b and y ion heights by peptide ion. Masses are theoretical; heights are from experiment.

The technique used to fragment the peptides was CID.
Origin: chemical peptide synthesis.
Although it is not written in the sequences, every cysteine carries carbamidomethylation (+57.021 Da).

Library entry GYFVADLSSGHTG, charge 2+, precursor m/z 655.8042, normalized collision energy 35
221.092 / 5 b2
314.146 / 7 y3
368.160 / 41 b3
371.167 / 17 y4
422.693 / 4 y9 2+
458.199 / 64 y5
467.229 / 30 b4
472.228 / 2 y10 2+
538.266 / 37 b5
545.231 / 92 y6
567.764 / 5 b11 2+
618.288 / 9 b12 2+
627.293 / 7 y12 2+
766.377 / 53 b7
773.342 / 68 y8
844.380 / 100 y9
853.409 / 62 b8
940.441 / 13 b9
943.448 / 44 y10
997.463 / 6 b10
1090.516 / 13 y11
1134.521 / 16 b11

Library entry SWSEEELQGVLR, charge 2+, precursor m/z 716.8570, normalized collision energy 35
274.119 / 23 b2
288.203 / 35 y2
343.221 / 2 y6 2+
361.151 / 4 b3
387.271 / 9 y3
444.293 / 100 y4
472.264 / 8 y8 2+
490.193 / 4 b4
572.352 / 53 y5
580.301 / 9 y10 2+
619.236 / 8 b5
673.341 / 3 y11 2+
685.436 / 34 y6
748.278 / 10 b6
814.478 / 33 y7
861.362 / 21 b7
943.521 / 33 y8
989.421 / 40 b8
1046.443 / 8 b9
1072.563 / 17 y9
1145.511 / 34 b10
1159.595 / 79 y10
1258.595 / 16 b11

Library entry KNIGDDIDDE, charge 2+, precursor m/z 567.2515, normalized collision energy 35
243.145 / 7 b2
263.087 / 34 y2
356.229 / 24 b3
378.114 / 35 y3
378.698 / 7 b7 2+
413.251 / 9 b4
436.211 / 10 b8 2+
491.198 / 17 y4
493.725 / 63 b9 2+
528.278 / 39 b5
606.225 / 20 y5
643.305 / 30 b6
721.252 / 9 y6
756.389 / 100 b7
778.274 / 34 y7
871.416 / 74 b8
891.358 / 23 y8
986.443 / 71 b9
1005.401 / 17 y9

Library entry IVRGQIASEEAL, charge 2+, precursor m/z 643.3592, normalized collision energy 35
203.139 / 3 y2
332.182 / 2 y3
369.261 / 5 b3
413.251 / 9 b8 2+
461.224 / 3 y4
477.772 / 6 b9 2+
537.283 / 1 y10 2+
542.293 / 53 b10 2+
548.256 / 9 y5
554.341 / 11 b5
577.812 / 100 b11 2+
586.817 / 43 y11 2+
619.293 / 8 y6
667.425 / 21 b6
732.377 / 5 y7
738.462 / 29 b7
825.494 / 11 b8
917.457 / 4 y9
954.537 / 13 b9
1073.559 / 4 y10
1083.579 / 16 b10
1154.616 / 4 b11

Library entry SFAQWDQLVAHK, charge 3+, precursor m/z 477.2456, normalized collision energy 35
235.108 / 8 b2
306.145 / 1 b3
454.277 / 1 y4
498.767 / 3 y8 2+
562.796 / 7 y9 2+
598.315 / 100 y10 2+
671.849 / 3 y11 2+

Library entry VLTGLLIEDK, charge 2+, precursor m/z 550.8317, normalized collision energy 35
213.160 / 16 b2
262.140 / 5 y2
314.207 / 5 b3
371.229 / 2 b4
391.182 / 8 y3
444.755 / 10 y8 2+
484.313 / 7 b5
501.298 / 3 y9 2+
504.266 / 14 y4
597.397 / 10 b6
617.350 / 13 y5
710.481 / 7 b7
730.435 / 5 y6
787.456 / 16 y7
839.524 / 5 b8
888.504 / 100 y8
954.551 / 2 b9
1001.588 / 3 y9

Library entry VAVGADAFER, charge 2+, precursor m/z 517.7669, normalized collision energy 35
171.113 / 12 b2
175.119 / 2 y1
270.181 / 11 b3
304.162 / 3 y2
327.203 / 4 b4
398.240 / 8 b5
432.714 / 100 y8 2+
451.230 / 8 y3
468.233 / 6 y9 2+
522.267 / 1 y4
584.304 / 4 b7
637.294 / 21 y5
708.331 / 13 y6
731.372 / 2 b8
765.353 / 65 y7
860.415 / 2 b9
864.421 / 40 y8
935.458 / 3 y9

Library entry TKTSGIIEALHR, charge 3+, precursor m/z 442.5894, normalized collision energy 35
175.119 / 4 y1
213.135 / 2 y3 2+
230.150 / 10 b2
248.653 / 3 y4 2+
294.671 / 1 b6 2+
312.178 / 10 y2
313.174 / 6 y5 2+
331.198 / 4 b3
351.213 / 2 b7 2+
369.716 / 15 y6 2+
415.735 / 4 b8 2+
425.262 / 16 y3
426.259 / 4 y7 2+
454.769 / 3 y8 2+
496.299 / 17 y4
498.285 / 8 y9 2+
548.809 / 100 y10 2+
576.325 / 5 b11 2+
588.335 / 16 b6
612.857 / 3 y11 2+
625.342 / 21 y5
701.419 / 5 b7
738.426 / 7 y6
830.462 / 2 b8
901.499 / 2 b9

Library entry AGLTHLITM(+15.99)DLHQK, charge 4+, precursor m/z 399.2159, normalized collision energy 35
129.066 / 2 b2
263.161 / 9 y4 2+
372.202 / 2 y9 3+
412.230 / 2 y3
417.889 / 4 y10 3+
444.716 / 4 y7 2+
451.571 / 24 y11 3+
501.258 / 3 y8 2+
508.273 / 100 y13 3+
535.271 / 4 b10 2+
557.800 / 3 y9 2+
626.329 / 4 y10 2+
676.853 / 3 y11 2+
706.425 / 1 b7